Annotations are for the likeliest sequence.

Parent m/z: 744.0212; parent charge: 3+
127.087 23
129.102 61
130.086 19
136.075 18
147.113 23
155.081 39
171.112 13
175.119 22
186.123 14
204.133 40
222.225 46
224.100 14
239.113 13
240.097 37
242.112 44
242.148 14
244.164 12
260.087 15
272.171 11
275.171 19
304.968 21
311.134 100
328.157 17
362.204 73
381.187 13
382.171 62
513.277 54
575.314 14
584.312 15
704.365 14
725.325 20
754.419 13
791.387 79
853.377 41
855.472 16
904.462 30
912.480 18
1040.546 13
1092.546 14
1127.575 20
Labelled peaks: 147.113 = y1+ | 204.133 = y2+ | 275.171 = y3+ | 362.204 = y4+ | 575.314 = y6+ | 704.365 = y7+ | 791.387 = y8+ | 904.462 = y9+ | 1092.546 = y11+ | 155.081 = b2+ | 242.112 = b3+ | 853.377 = b10+ | 129.102 = y1-H2O+ | 130.086 = y1-NH3+ | 186.123 = y2-H2O+ | 224.100 = b3-H2O+ | 127.087 = a2+
Plausible peptides:
1. PGSVGSGHSSPTSSTLSENVSAGK | almost certain
Mods: none | Matched intensity: 49% | Organism: Mus musculus

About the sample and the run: Organism: Mus musculus. enzyme=trypsin. Acquisition: HCD on Q Exactive HF.